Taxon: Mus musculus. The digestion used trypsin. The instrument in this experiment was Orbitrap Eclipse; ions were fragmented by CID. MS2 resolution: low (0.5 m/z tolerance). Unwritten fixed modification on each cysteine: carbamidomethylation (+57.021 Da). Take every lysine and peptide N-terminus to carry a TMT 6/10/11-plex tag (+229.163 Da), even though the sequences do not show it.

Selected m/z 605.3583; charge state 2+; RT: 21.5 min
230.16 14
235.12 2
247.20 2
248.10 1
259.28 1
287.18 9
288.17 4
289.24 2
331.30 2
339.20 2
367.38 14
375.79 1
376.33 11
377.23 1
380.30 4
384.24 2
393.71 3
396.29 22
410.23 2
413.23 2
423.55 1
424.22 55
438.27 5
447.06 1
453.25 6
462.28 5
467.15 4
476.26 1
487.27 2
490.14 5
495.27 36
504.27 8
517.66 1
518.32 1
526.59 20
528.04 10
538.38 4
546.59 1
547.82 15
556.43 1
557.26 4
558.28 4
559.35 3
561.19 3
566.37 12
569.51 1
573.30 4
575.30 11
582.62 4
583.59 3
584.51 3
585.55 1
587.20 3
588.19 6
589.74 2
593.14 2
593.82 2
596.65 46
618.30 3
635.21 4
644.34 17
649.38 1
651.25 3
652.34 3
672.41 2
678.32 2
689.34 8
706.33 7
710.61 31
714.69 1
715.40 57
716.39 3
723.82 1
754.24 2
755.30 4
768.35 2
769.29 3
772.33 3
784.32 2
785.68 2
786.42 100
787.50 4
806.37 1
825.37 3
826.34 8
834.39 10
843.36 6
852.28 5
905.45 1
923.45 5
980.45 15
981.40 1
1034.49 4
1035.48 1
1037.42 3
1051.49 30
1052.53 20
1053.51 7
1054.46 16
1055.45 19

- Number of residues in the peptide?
  7 residues long.

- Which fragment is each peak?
  376.33: y1, 504.27: y2, 575.30: y3, 786.42: y5, 393.71: y5++, 923.45: y6, 462.28: y6++, 287.18: b1, 424.22: b2, 706.33: b5, 834.39: b6, 557.26: y3-H2O, 672.41: y4-NH3, 618.30: b4-NH3, 396.29: a2, 678.32: a5, 596.65: precursor-H2O++, 377.23: y1 iso1, 787.50: y5 iso1

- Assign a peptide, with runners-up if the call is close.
  GHPNAQK
Est. probability: 99%
Could also be: none